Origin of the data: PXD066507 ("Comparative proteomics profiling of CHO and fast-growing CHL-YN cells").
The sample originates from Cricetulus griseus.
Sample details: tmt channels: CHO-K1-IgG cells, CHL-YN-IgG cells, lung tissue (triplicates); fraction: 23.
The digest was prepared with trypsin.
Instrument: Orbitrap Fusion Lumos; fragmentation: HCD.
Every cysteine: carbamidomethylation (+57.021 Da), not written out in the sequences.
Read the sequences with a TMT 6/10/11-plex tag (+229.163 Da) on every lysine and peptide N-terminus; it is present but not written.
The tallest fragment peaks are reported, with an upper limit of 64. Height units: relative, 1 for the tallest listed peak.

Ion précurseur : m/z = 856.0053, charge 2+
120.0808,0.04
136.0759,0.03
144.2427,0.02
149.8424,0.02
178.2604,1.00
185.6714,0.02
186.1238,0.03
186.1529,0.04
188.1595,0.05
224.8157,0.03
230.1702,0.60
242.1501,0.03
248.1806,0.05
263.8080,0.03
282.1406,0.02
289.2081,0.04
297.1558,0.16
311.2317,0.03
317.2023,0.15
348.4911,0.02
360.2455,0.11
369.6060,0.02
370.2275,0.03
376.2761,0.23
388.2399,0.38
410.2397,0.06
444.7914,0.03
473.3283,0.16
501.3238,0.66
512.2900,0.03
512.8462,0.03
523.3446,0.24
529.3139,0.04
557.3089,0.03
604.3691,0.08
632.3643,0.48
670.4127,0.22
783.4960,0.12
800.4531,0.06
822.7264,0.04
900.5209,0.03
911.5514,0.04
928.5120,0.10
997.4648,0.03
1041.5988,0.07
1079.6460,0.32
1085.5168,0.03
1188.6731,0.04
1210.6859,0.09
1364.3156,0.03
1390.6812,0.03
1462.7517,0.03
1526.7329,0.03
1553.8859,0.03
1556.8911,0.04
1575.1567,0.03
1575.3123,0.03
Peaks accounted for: 376.2761 (y1 +K) | 523.3446 (y2 +F) | 670.4127 (y3 +F) | 783.4960 (y4 +L) | 911.5514 (y5 +Q) | 1079.6460 (y7 +PA) | 1210.6859 (y8 +M) | 317.2023 (b1 +S) | 388.2399 (b2 +A) | 501.3238 (b3 +L) | 632.3643 (b4 +M) | 800.4531 (b6 +PA) | 928.5120 (b7 +Q) | 1041.5988 (b8 +L) | 1188.6731 (b9 +F) | 370.2275 (b2-H2O) | 289.2081 (a1) | 360.2455 (a2) | 473.3283 (a3) | 604.3691 (a4) | 900.5209 (a7) | 242.1501 (internal QL) | 297.1558 (internal PAQ) | 410.2397 (internal PAQL) | 557.3089 (internal PAQLF) | 120.0808 (immonium F) | 230.1702 (tag ion)
Peptide call: SALMPAQLFFK
How sure: 99%
Precursor mass error: +0.9 ppm; Matched intensity: 71%